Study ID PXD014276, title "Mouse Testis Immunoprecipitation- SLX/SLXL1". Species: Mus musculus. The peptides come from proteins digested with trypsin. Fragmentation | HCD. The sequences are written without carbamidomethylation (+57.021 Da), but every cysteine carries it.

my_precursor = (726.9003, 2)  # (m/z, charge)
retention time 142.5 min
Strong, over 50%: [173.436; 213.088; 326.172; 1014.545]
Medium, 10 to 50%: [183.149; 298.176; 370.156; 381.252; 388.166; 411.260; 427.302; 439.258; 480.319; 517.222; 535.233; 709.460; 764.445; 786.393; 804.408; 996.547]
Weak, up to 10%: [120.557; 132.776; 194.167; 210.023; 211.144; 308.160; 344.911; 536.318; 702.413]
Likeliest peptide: LPDLPIGLVFHTM
Confidence in the match: 0.99
Modifications: none | Share of listed intensity explained: 67% | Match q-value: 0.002 | Measured neutral mass: 1451.786 Da | Specificity: one end was not made by the enzyme | Order not shown by the fragments: L1-P2, P5-I6, G7-V9, H11-M13
Matched peaks:
- 183.149: a2
- 211.144: b2
- 213.088: int PD
- 298.176: a3
- 308.160: b3-H2O
- 326.172: b3
- 370.156: y3-H2O
- 381.252: int LPIG
- 388.166: y3
- 411.260: a4
- 439.258: b4
- 480.319: int PIGLV
- 517.222: y4-H2O
- 535.233: y4
- 786.393: y7-H2O
- 804.408: y7
- 1014.545: y9